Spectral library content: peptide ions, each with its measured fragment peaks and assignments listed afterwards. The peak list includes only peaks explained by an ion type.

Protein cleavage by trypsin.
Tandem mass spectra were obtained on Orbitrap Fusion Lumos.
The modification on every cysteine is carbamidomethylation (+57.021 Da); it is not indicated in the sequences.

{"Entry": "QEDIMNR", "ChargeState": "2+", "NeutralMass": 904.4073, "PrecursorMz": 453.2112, "mzs": [101.07, 102.05, 104.05, 112.09, 157.11, 158.09, 175.12, 201.12, 229.12, 230.11, 240.10, 241.08, 245.08, 246.09, 272.13, 289.16, 355.12, 356.11, 403.17, 420.20, 468.21, 516.26, 533.29, 599.25, 630.30, 631.28, 648.31, 713.29, 731.31, 760.34, 777.35], "intensities": [54, 51, 89, 33, 13, 63, 431, 172, 35, 108, 112, 241, 12, 28, 159, 266, 178, 122, 119, 999, 101, 21, 423, 34, 19, 43, 770, 20, 13, 22, 210], "assignment": ["a1", "immonium E", "immonium M", "immonium R-NH3", "y1-H2O", "y1-NH3", "y1", "int DI-CO", "int DI", "a2", "b2-H2O", "b2-NH3", "int ED", "int MN", "y2-NH3", "y2", "b3-H2O", "b3-NH3", "y3-NH3", "y3", "b4-H2O", "y4-NH3", "y4", "b5-H2O", "y5-H2O", "y5-NH3", "y5", "b6-H2O", "b6", "y6-NH3", "y6"]}
Match confidence: 99%